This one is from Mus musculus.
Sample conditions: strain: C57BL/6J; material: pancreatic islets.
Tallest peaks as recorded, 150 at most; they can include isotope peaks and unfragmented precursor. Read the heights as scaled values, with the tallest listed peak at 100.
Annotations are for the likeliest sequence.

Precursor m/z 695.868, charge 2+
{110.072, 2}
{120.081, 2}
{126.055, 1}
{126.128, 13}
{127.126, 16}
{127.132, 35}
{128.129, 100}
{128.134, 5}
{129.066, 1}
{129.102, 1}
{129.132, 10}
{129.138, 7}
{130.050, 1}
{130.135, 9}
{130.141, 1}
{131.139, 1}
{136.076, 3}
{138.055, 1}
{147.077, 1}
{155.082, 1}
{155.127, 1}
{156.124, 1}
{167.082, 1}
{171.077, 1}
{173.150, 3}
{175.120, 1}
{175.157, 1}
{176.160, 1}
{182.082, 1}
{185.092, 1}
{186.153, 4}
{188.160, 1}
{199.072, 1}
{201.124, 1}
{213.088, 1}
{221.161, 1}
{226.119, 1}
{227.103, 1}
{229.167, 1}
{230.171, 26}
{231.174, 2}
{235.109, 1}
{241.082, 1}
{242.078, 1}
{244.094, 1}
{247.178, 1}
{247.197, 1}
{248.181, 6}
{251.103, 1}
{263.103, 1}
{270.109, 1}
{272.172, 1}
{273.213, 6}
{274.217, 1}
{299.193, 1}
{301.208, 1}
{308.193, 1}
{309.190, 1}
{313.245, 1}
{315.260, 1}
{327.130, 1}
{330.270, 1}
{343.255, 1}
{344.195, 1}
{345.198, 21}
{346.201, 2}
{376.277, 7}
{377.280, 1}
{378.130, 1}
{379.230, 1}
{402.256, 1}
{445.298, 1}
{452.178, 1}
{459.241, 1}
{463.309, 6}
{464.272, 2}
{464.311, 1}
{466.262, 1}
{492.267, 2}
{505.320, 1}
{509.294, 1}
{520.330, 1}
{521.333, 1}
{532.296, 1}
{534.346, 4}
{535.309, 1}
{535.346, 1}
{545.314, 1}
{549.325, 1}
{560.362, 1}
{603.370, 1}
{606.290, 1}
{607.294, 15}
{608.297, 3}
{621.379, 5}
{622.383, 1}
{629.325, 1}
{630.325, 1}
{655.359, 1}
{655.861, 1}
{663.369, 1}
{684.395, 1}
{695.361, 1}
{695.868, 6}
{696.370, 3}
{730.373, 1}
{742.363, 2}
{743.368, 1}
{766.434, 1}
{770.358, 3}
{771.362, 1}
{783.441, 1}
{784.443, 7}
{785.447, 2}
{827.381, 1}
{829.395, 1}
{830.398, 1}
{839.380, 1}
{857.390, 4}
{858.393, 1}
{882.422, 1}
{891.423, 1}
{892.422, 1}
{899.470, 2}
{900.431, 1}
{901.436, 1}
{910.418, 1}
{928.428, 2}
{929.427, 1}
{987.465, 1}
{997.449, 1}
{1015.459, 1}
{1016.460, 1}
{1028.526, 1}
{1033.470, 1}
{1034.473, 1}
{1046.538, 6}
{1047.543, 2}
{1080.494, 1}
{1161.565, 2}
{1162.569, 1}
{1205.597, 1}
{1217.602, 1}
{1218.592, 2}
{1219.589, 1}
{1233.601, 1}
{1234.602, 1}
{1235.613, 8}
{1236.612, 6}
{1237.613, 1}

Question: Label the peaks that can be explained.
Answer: y1 +K(tmt) 376.277; y2 +S 463.309; y3 +A 534.346; y4 +S 621.379; y5 +Y 784.443; y6 +N(deam) 899.470; y7 +F 1046.538; b1 +(tmt)-N(deam) 345.198; b2 +F 492.267; b3 +N(deam) 607.294; b4 +Y 770.358; b5 +S 857.390; b6 +A 928.428; b7 +S 1015.459; y2-H2O 445.298; y4-H2O 603.370; y5-H2O 766.434; y7-H2O 1028.526; b5-H2O 839.380; b6-H2O 910.418; b7-H2O 997.449; a2 464.272; a4 742.363; a5 829.395; a6 900.431; a7 987.465; prec^2+ 695.868; internal FN(deam)-CO 235.109; internal YS 251.103; internal FN(deam) 263.103; immonium F 120.081; immonium Y 136.076; tag ion 230.171; tag reporter 126.128; tag reporter 127.126; tag reporter 127.132; tag reporter 128.129; tag reporter 128.134; tag reporter 129.132; tag reporter 129.138; tag reporter 130.135; tag reporter 130.141; tag reporter 131.139; tag ion 13C 231.174; b1 13C 346.201; y1 13C 377.280; y2 13C 464.311; y3 13C 535.346; b3 13C 608.297; y4 13C 622.383; prec^2+ 13C 696.370; a4 13C 743.368; b4 13C 771.362; y5 13C 785.447; a5 13C 830.398; b5 13C 858.393; a6 13C 901.436; b6 13C 929.427; b7 13C 1016.460; y7 13C 1047.543

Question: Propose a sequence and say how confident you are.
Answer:
- (tmt)-N(deam)FN(deam)YSASK(tmt)	99%

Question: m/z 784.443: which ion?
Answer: m/z 784.443 is labelled y5, which refers to the last 5 residues (YSASK), charge 1+.

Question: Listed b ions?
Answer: b1, b2, b3, b4, b5, b6 and b7.

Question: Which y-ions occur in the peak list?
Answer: y1, y2, y3, y4, y5, y6 and y7.

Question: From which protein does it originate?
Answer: Inactive pancreatic lipase-related protein 1 (Pnliprp1, Q5BKQ4), residues 157 to 164.